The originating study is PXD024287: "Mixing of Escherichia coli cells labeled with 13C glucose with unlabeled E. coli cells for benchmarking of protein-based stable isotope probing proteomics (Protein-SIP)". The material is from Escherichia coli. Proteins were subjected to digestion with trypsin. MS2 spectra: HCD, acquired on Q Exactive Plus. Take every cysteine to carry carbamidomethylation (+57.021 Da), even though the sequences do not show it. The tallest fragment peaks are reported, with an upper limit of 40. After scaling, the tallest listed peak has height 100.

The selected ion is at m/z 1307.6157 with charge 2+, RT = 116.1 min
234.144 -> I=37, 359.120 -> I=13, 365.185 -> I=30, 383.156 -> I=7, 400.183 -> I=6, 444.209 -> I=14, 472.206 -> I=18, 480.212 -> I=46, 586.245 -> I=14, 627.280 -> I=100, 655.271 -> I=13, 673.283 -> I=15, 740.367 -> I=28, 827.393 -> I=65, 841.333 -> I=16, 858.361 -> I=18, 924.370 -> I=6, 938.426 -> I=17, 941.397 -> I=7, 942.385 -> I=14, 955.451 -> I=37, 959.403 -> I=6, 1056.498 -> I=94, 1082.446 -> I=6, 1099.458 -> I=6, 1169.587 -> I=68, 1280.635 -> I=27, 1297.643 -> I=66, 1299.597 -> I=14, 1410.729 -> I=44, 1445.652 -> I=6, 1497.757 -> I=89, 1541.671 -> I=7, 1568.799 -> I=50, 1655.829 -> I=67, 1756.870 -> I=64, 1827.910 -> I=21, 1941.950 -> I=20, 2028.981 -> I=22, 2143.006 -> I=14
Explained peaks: y2 234.14 | y3 365.19 | y4 480.21 | y5 627.28 | y6 740.37 | y7 827.39 | y8 955.45 | y9 1056.50 | y10 1169.59 | y11 1297.64 | y12 1410.73 | y13 1497.76 | y14 1568.80 | y15 1655.83 | y16 1756.87 | y17 1827.91 | y18 1941.95 | y19 2028.98 | y20 2143.01 | b4 359.12 | b5 472.21 | b6 586.25 | b7 673.28 | b9 858.36 | b10 959.40 | b15 1445.65 | y8-17 938.43 | y11-17 1280.64 | b7-18 655.27 | b9-17 841.33 | b10-18 941.40 | b10-17 942.39 | b12-18 1099.46 | b14-18 1299.60 | a5 444.21 | internal N(deam)GIN 400.18
Peptide candidates:
1. DAN(deam)GINSNATSASLQLTQSIFDMSK - 0.95
Theoretical neutral mass: 2613.2228 Da
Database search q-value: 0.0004
Source protein: Outer membrane protein TolC (tolC, P02930)
Observed mass: 2613.217 Da
Order not shown by the fragments: D1-G4, S24-K25